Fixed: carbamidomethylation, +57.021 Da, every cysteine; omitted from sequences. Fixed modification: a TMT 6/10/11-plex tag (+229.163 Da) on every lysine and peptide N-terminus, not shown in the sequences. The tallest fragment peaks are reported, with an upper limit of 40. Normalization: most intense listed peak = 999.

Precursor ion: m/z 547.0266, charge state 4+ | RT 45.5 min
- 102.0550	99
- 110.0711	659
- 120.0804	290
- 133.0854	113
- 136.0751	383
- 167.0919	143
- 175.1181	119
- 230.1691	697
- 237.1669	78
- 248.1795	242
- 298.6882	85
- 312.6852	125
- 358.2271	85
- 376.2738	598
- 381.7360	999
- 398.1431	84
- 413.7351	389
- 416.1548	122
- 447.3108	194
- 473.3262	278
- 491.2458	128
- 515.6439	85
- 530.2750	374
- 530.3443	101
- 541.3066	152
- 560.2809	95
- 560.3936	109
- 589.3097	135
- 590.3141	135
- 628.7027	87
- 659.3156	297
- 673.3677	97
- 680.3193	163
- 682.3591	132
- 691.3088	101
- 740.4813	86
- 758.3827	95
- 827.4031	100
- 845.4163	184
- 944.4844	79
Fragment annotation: 376.2738 -> y1 +K; 447.3108 -> y2 +A; 560.3936 -> y3 +I; 358.2271 -> b1 +Q; 530.2750 -> b3 +GD; 659.3156 -> b4 +E; 758.3827 -> b5 +V; 845.4163 -> b6 +S; 944.4844 -> b7 +V; 691.3088 -> b10^2 +HYD[+21.9819]; 740.4813 -> y5-CH4SO; 827.4031 -> b6-H2O; 102.0550 -> immonium E; 110.0711 -> immonium H; 136.0751 -> immonium Y; 230.1691 -> whole tag
Putative peptide: QGDEVSVHYDPM[+15.9949]IAK with a sodium ion in place of a proton (+21.982 Da) (unlocalised)
Confidence: good
Protein match: Methylcrotonoyl-CoA carboxylase subunit alpha, mitochondrial (Mccc1, Q99MR8)
Position in protein: 418-432
Protein's organism: Mus musculus

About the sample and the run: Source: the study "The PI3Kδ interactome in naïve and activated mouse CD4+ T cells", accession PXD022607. This sample is of Mus musculus origin. The digesting enzyme was trypsin. Instrument: Q Exactive Plus, HCD.